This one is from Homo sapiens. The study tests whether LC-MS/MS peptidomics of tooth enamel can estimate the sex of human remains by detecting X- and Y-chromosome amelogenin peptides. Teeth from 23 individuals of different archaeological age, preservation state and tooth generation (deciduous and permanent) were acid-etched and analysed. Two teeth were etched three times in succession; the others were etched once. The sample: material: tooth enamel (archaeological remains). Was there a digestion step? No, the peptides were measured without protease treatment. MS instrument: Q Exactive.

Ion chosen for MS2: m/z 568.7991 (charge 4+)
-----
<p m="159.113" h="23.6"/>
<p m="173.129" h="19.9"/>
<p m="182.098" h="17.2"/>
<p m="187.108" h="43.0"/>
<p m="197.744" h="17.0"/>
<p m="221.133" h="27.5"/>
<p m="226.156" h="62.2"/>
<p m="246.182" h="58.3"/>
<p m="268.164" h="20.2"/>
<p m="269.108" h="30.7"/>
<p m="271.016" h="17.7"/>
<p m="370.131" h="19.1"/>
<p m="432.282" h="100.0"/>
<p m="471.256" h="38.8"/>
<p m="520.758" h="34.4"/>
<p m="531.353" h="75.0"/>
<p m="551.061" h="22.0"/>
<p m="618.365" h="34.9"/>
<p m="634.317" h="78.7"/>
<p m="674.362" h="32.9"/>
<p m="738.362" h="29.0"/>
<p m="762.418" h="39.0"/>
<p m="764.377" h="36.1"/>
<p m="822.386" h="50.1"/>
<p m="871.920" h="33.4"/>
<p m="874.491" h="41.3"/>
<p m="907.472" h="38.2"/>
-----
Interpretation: SGPKTYKYDTEKEDVVSVVK, probability 99%
Modified residues: none
Monoisotopic mass: 2271.1634 Da
Precursor error: +1.7 ppm
Backbone bonds with an ion: 11 of 19
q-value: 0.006
Source protein: Matrix metalloproteinase-20 (MMP20, O60882)
Position in protein: 457-476
Neutral mass: 2271.167 Da
Fragment matches: 246.18 = y2; 173.13 = y3++; 432.28 = y4; 531.35 = y5; 874.49 = y8; 674.36 = y12++; 471.26 = b5; 634.32 = b6; 762.42 = b7; 520.76 = b9++; 764.38 = b13++; 907.47 = b8-H2O; 159.11 = int. VS-CO; 187.11 = int. VS; 226.16 = int. PK; 618.37 = int. PKTYK